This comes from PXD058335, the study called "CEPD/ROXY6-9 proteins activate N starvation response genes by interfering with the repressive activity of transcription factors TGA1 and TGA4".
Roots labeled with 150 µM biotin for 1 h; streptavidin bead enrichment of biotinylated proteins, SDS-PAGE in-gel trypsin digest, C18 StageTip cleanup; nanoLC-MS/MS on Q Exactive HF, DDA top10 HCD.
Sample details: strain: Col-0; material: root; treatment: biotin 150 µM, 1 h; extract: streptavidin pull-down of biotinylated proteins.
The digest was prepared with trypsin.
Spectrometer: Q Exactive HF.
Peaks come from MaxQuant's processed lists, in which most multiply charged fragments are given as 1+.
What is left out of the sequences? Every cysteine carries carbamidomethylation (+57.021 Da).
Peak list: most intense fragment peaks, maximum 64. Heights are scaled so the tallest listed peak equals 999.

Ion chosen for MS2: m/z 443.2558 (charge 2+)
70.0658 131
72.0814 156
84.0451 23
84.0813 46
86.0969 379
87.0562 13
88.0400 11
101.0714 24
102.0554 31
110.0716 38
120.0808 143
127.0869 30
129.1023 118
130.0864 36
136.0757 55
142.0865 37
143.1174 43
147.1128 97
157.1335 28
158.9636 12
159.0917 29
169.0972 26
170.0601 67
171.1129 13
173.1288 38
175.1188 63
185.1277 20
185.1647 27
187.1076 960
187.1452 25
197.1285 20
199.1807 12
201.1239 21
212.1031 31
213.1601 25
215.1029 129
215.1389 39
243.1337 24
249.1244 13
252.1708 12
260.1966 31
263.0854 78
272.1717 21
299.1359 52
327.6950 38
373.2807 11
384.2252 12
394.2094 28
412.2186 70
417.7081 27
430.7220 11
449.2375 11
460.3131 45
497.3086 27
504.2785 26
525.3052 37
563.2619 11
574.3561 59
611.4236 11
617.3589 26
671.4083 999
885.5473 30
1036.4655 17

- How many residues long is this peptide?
  It has 8 residues.

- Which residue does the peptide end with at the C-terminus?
  Lysine (K)

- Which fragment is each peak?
  y1+ = 147.11, y2+ = 260.20, y3+ = 373.28, y4+ = 460.31, y5+ = 574.36, y6+ = 671.41, b2+ = 215.10, y1-H2O+ = 129.10, y1-NH3+ = 130.09, y6-NH3++ = 327.70, a1+ = 88.04, a2+ = 187.11, internal SL-CO = 173.13, internal VP = 197.13, internal SL = 201.12, internal PN = 212.10, internal PNS = 299.14, internal PNSL = 412.22, internal PNSLL = 525.31, imm P = 70.07, imm V = 72.08, imm K-NH3 = 84.08, imm L/I = 86.10, imm N = 87.06

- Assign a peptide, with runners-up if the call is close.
  DVPNSLLK (99%)